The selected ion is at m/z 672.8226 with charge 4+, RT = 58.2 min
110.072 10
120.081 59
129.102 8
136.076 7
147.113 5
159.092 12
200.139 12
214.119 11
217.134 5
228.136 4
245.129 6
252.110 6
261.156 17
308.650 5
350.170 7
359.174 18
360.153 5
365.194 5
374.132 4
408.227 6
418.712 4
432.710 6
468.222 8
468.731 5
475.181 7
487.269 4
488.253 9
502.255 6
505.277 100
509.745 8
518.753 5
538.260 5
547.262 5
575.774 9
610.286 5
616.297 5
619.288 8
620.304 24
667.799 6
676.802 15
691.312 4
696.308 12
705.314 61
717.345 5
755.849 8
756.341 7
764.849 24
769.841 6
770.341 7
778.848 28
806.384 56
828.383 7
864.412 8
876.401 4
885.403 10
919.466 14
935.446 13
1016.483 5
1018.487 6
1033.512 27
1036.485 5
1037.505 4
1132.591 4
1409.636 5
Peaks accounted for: 147.113 -> y1, 261.156 -> y2, 408.227 -> y3, 505.277 -> y4, 620.304 -> y5, 806.384 -> y6, 919.466 -> y7, 1033.512 -> y8, 252.110 -> b2, 365.194 -> b3, 502.255 -> b4, 616.297 -> b5, 308.650 -> b5++, 717.345 -> b6, 359.174 -> b6++, 864.412 -> b7, 432.710 -> b7++, 935.446 -> b8, 518.753 -> b9++, 547.262 -> b10++, 575.774 -> b11++, 619.288 -> b12++, 676.802 -> b13++, 705.314 -> b14++, 778.848 -> b15++, 828.383 -> b16++, 885.403 -> b17++, 129.102 -> y1-H2O, 487.269 -> y4-H2O, 488.253 -> y4-NH3, 1016.483 -> y8-NH3, 350.170 -> b6-H2O++, 1018.487 -> b9-H2O, 509.745 -> b9-H2O++, 538.260 -> b10-H2O++, 610.286 -> b12-H2O++, 667.799 -> b13-H2O++, 696.308 -> b14-H2O++, 769.841 -> b15-H2O++, 770.341 -> b15-NH3++, 876.401 -> b17-H2O++, 200.139 -> int. NI-CO, 214.119 -> int. VN, 217.134 -> int. PF-CO, 228.136 -> int. NI, 245.129 -> int. PF, 360.153 -> int. DPF, 110.072 -> immonium H, 120.081 -> immonium F, 159.092 -> immonium W
What it could be:
#1 HNIHNTFATGGSDGFVNIWDPFNK: 99%
PTMs: none
Monoisotopic mass: 2687.2517 Da
Error: +3.6 ppm
Matched intensity: 88%
Protein: Mitotic checkpoint protein BUB3 (BUB3, O43684)
Residues: 243-266
Protein's organism: Homo sapiens
Precursor neutral mass: 2687.261 Da

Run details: Biological source: Homo sapiens. How were the ions fragmented? By HCD.